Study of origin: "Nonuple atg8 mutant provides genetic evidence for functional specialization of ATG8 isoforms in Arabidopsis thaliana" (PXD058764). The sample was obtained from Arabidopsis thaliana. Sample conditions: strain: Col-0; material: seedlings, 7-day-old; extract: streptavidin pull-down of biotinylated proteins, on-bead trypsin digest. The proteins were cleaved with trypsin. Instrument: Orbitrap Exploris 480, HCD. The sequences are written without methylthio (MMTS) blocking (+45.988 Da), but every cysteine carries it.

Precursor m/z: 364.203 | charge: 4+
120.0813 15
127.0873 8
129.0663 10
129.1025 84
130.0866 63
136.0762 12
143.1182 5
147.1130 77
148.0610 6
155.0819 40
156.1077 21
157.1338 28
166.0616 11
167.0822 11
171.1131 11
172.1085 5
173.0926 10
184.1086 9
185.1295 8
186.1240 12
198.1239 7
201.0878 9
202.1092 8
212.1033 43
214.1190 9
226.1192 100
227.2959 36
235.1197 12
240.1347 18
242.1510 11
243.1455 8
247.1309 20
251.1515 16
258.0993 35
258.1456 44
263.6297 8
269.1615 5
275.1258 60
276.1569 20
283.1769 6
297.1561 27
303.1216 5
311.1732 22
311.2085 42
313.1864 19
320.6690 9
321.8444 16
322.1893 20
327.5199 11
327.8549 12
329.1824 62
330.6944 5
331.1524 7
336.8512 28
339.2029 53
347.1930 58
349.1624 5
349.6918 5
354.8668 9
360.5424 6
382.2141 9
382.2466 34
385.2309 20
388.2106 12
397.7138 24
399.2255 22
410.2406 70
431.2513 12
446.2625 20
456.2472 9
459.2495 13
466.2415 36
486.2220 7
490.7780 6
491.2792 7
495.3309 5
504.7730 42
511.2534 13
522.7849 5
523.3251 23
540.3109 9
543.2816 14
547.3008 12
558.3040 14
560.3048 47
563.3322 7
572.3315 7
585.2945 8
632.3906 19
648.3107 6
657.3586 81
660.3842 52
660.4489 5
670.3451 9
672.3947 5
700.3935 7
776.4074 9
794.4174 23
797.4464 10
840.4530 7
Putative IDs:
#1 PGAIAIHHPNVAEK (99%)
PTMs: none
Chemical formula: C65H104N20O18
Monoisotopic mass: 1452.7837 Da
Matched intensity: 78%
Bond coverage: 12 of 13
From protein: Protease 1 (P15636)
Organism: Achromobacter lyticus
Stretches of unproven order: P1-G2
What each peak is:
* 127.0873 = a2+
* 129.0663 = GA internal
* 129.1025 = y1-H2O+
* 130.0866 = y1-NH3+
* 143.1182 = VA-CO internal
* 147.1130 = y1+
* 155.0819 = b2+
* 157.1338 = AI-CO internal
* 171.1131 = VA internal
* 173.0926 = AE-CO internal
* 184.1086 = PN-CO internal
* 185.1295 = AI internal
* 186.1240 = NV-CO internal
* 198.1239 = a3+
* 201.0878 = AE internal
* 212.1033 = PN internal
* 214.1190 = NV internal
* 226.1192 = b3+
* 235.1197 = HP internal
* 242.1510 = GAI internal
* 247.1309 = HH-CO internal
* 251.1515 = IH internal
* 258.1456 = y2-H2O+
* 275.1258 = HH internal
* 276.1569 = y2+
* 311.1732 = PNV internal
* 311.2085 = a4+
* 313.1864 = GAIA internal
* 320.6690 = y6-NH3++
* 322.1893 = AIH internal
* 329.1824 = y6++
* 330.6944 = b7++
* 336.8512 = b10+++
* 339.2029 = b4+
* 347.1930 = y3+
* 349.1624 = HPN internal
* 382.2466 = a5+
* 388.2106 = IHH internal
* 397.7138 = y7++
* 399.2255 = b8++
* 410.2406 = b5+
* 446.2625 = y4+
* 459.2495 = AIHH internal
* 466.2415 = y8++
* 486.2220 = HHPN internal
* 495.3309 = a6+
* 504.7730 = b10++
* 511.2534 = PNVAE internal
* 522.7849 = y9++
* 523.3251 = b6+
* 543.2816 = y5-NH3+
* 558.3040 = y10++
* 560.3048 = y5+
* 632.3906 = a7+
* 657.3586 = y6+
* 660.3842 = b7+
* 776.4074 = y7-H2O+
* 794.4174 = y7+
* 797.4464 = b8+